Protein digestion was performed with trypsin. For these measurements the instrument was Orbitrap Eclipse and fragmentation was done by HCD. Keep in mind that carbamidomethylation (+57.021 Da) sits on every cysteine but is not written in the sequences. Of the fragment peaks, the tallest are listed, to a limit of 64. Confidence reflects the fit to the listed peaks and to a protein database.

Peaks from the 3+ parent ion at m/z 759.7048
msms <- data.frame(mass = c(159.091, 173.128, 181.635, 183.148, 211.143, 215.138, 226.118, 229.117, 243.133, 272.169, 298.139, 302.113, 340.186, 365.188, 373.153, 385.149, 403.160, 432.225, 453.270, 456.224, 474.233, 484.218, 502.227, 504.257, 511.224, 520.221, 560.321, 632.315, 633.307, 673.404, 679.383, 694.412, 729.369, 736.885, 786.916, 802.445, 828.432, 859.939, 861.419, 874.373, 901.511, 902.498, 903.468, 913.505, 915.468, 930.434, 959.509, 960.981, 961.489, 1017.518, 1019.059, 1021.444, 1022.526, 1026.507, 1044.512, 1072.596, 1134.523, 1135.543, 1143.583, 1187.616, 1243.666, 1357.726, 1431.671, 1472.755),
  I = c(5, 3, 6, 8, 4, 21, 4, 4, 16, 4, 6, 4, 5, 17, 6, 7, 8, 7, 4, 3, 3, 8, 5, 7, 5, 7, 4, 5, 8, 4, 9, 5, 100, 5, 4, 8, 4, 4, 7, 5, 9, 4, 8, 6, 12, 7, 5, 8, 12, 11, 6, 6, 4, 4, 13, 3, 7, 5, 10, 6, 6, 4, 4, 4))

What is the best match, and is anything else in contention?
1. WDTVPM(ox)QFLVESVPQMTPR [0.99]

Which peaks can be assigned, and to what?
272.169 -> y2+ +PR; 504.257 -> y4+ +MT; 632.315 -> y5+ +Q; 729.369 -> y6+ +P; 365.188 -> y6++; 828.432 -> y7+ +V; 915.468 -> y8+ +S; 1044.512 -> y9+ +E; 1143.583 -> y10+ +V; 302.113 -> b2+ +WD; 403.160 -> b3+ +T; 502.227 -> b4+ +V; 874.373 -> b7+ +PM(ox)Q; 1021.444 -> b8+ +F; 1134.523 -> b9+ +L; 1026.507 -> y9-H2O+; 385.149 -> b3-H2O+; 484.218 -> b4-H2O+; 474.233 -> a4+; 226.118 -> int(PQ); 229.117 -> int(VE); 373.153 -> int(PM(ox)Q); 456.224 -> int(VPQM); 520.221 -> int(PM(ox)QF); 633.307 -> int(PM(ox)QFL); 159.091 -> imm. W